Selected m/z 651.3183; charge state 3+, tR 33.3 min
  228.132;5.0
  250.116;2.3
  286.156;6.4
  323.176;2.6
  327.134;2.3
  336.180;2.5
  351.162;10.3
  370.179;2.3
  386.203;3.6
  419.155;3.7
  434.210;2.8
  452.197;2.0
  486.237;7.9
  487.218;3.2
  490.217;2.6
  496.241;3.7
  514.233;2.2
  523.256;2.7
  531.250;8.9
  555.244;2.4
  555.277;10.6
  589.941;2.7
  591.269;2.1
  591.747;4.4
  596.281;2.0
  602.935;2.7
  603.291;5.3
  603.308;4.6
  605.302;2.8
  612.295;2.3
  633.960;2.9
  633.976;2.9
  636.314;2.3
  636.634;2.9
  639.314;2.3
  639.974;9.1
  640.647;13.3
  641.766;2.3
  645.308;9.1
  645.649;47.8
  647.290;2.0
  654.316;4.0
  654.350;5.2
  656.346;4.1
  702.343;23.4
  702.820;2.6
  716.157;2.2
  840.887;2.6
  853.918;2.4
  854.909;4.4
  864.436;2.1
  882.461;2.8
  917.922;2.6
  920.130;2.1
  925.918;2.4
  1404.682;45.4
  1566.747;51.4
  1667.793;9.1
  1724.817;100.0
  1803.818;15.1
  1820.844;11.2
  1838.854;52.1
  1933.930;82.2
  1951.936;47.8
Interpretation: LNGTYPTHEGEVVSYGTK [99%]
Modifications: none
Elemental formula: C86H130N22O30
Explained intensity: 59%
Cleavages seen: 9 of 17
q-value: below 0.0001
Source protein: Probable membrane transporter protein (SAMN05444388_104268, A0A1M5MQH4)
Species: Flavobacterium johnsoniae
Neutral mass: 1950.933 Da
Stretches of unproven order: P6-T7, H8-G10, E11-V12, S14-K18
Peak annotations:
b2 228.132
b4 386.203
b8-NH3^2 434.210
b5-H2O 531.250
y5 555.277
b11-H2O^2 591.269
b11-NH3^2 591.747
y11^2 603.291
parent-H2O^3 645.308
parent-NH3^3 645.649
y6 654.350
y13^2 702.343
y16-H2O^2 853.918
y8-H2O 864.436
y8 882.461
y14 1566.747
y15 1667.793
y16 1724.817
y17-H2O 1820.844
y17 1838.854
parent 1951.936

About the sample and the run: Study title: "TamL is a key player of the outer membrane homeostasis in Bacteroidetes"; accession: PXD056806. The sample was prepared from Flavobacterium johnsoniae. Conditions of this sample: medium: CYE medium. Enzymatic digestion was performed using trypsin. Instrument of acquisition: timsTOF Pro.